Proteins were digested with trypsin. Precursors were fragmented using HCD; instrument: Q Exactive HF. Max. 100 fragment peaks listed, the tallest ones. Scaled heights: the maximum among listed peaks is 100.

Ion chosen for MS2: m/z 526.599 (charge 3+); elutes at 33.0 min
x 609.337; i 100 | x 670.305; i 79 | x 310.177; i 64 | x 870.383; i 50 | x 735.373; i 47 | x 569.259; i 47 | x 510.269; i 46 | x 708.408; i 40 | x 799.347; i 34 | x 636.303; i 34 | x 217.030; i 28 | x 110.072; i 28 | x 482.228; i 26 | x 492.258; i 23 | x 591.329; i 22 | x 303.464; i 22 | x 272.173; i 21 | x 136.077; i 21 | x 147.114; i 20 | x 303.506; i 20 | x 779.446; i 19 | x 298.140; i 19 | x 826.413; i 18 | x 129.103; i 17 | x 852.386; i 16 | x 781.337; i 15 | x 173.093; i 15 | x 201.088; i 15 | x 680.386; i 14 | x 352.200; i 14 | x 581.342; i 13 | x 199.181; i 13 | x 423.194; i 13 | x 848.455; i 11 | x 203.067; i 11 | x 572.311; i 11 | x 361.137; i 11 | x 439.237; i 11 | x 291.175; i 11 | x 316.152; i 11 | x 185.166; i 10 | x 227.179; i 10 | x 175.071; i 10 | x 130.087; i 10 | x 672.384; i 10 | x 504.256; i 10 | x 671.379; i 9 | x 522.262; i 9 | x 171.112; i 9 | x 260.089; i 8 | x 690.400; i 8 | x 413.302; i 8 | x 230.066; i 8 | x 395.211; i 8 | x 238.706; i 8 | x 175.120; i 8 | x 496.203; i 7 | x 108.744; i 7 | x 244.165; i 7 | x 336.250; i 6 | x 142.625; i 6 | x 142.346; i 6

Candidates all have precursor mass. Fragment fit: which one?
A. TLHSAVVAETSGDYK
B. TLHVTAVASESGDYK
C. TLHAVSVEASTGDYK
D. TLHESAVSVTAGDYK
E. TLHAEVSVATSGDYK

(A)
b and y ions that find a matching peak: 13 for A, 5 for B, 8 for C, 4 for D and 6 for E.

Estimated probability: 0.99
Identified fragments: y1 at 147.114, y2 at 310.177, y4 at 482.228, y5 at 569.259, y6 at 670.305, y7 at 799.347, y8 at 870.383, b3 at 352.200, b4 at 439.237, b5 at 510.269, b6 at 609.337, b7 at 708.408, b8 at 779.446, y1-H2O at 129.103, y1-NH3 at 130.087, y7-H2O at 781.337, y8-H2O at 852.386, b5-H2O at 492.258, b6-H2O at 591.329, b7-H2O at 690.400, a6 at 581.342, internal-AV at 171.112, internal-AE-CO at 173.093, internal-AE at 201.088, internal-SGD at 260.089, internal-TSGD at 361.137, imm. H at 110.072, imm. Y at 136.077